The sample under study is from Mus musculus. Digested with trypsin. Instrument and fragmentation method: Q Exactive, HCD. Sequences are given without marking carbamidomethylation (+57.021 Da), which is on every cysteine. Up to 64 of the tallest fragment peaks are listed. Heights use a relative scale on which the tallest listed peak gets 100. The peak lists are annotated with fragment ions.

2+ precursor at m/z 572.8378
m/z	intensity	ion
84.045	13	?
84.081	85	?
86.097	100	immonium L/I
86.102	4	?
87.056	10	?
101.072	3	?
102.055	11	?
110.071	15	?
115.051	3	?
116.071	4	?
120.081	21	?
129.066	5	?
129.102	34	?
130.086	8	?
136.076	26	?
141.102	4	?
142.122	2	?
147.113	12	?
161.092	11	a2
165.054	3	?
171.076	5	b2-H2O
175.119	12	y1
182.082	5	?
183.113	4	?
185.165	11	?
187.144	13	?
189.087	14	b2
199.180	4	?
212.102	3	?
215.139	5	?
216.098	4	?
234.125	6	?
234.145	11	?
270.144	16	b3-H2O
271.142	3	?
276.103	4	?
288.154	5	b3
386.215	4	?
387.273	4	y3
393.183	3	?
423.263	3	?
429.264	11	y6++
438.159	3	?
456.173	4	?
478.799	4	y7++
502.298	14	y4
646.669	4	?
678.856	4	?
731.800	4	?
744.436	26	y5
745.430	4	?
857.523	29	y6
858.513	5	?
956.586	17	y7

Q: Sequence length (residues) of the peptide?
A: Residue count: 9.

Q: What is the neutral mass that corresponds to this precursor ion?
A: Neutral mass: 1143.661 Da; formula: (m/z − 1.00728) × 2.

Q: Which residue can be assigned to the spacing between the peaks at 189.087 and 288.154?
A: The residue mass of valine (V) is 99.068, which matches the gap of 99.067.

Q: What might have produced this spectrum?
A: STVLK(+114.04)DVLR (confidence 0.99)

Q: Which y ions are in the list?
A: y1, y3, y4, y5, y6 and y7.

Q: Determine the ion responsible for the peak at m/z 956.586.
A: m/z 956.586 is assigned as y7, that is, the last 7 residues (VLKDVLR), charge 1+.